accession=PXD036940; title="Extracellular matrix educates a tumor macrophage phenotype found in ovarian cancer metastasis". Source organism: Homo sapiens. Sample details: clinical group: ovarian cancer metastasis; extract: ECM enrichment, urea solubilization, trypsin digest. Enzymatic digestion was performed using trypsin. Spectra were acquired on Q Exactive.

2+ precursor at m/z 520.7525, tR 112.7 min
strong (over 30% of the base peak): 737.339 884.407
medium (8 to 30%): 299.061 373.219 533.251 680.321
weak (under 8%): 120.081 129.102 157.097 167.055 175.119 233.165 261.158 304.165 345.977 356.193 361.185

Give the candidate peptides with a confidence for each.
(+43.01)-LFGFC(+57.02)PTR
Probability: 0.85

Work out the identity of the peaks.
175.119 [y_1], 373.219 [y_3], 533.251 [y_4], 680.321 [y_5], 737.339 [y_6], 884.407 [y_7], 157.097 [b_1], 304.165 [b_2], 361.185 [b_3], 356.193 [y_3-NH3], 129.102 [a_1], 120.081 [Imm-F]

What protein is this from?
Matrix metalloproteinase-9 (MMP9, P14780), residues 325 to 332.